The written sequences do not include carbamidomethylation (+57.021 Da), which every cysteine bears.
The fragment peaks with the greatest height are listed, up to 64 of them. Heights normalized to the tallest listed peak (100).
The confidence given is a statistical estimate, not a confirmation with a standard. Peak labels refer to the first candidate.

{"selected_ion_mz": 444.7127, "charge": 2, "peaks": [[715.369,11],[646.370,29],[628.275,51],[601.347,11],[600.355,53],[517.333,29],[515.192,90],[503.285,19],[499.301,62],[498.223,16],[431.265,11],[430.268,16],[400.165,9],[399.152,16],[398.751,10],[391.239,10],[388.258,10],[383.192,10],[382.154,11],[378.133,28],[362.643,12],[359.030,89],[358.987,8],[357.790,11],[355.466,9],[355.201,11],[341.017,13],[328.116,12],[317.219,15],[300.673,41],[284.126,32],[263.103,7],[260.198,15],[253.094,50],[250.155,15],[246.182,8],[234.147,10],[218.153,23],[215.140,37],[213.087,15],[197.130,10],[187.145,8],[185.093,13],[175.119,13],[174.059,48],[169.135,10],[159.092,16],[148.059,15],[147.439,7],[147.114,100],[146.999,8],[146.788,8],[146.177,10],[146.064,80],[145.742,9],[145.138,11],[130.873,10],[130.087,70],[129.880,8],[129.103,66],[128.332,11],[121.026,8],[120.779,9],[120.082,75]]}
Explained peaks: 129.10: y1-H2O, 130.09: y1-NH3, 146.06: a1, 147.11: y1, 174.06: b1, 218.15: y2, 284.13: internal PDA, 300.67: y6 2+, 317.22: y3, 328.12: internal DPD, 383.19: internal PDAV, 388.26: y4, 399.15: internal DPDA, 503.29: y5, 715.37: y7
Candidate: (+42.01)-MDPDAVAK - confident
Mods: acetylation on the N-terminus
Monoisotopic mass: 887.4059 Da
Precursor error: +5.6 ppm
Explained intensity: 36%
Cleavages seen: 7 of 7
Neutral mass: 887.411 Da

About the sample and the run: The sample comes from Arabidopsis thaliana. Experimental condition: strain: Col-0; genotype: wild type; material: seedlings (cotyledons); treatment: lincomycin; time: 6 days after sowing; extract: soluble protein fraction. The proteins had been digested by trypsin. The instrument was Q Exactive.